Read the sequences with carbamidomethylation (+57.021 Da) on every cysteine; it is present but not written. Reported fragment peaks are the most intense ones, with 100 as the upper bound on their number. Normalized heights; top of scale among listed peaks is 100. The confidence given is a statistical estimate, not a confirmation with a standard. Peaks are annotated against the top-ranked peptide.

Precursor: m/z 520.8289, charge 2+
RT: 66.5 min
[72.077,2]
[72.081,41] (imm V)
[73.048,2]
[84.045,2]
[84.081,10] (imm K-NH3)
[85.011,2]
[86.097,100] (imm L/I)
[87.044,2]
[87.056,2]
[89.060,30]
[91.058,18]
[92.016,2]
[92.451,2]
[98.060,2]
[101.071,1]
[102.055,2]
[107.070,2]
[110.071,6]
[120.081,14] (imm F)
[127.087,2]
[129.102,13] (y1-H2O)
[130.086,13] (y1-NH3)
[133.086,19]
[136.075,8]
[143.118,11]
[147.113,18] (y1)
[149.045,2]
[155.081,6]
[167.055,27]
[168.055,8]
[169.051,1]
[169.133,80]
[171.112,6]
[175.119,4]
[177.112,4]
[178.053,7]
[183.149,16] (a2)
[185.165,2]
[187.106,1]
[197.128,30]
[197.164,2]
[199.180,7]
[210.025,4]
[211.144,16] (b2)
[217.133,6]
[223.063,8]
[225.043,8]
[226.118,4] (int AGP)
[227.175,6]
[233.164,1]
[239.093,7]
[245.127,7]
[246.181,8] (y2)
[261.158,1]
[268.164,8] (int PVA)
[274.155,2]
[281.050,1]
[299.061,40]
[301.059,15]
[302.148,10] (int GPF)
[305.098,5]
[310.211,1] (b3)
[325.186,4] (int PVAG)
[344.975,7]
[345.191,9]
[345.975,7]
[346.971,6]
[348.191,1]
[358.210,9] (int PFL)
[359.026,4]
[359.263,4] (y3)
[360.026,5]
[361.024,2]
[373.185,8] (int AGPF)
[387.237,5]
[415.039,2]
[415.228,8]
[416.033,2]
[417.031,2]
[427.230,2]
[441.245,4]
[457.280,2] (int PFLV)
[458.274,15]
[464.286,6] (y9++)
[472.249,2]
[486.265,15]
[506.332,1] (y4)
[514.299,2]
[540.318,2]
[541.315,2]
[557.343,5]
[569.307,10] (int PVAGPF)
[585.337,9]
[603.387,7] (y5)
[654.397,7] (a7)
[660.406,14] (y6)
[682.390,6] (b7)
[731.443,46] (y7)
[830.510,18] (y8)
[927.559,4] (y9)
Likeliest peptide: IPVAGPFLVK (firm)
Formula: C52H85N11O11
Monoisotopic mass: 1039.6430 Da
Error: +0.2 ppm
Share of listed intensity explained: 44%
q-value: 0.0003
From protein: Insulin-like growth factor 2 mRNA-binding protein 3 (Igf2bp3, Q9CPN8)
Protein's organism: Mus musculus

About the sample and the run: Organism(s): Mus musculus. Sample details: extract: DDX6 immunoprecipitation. Digestion was done with trypsin. How were the spectra acquired? On Q Exactive HF, using HCD.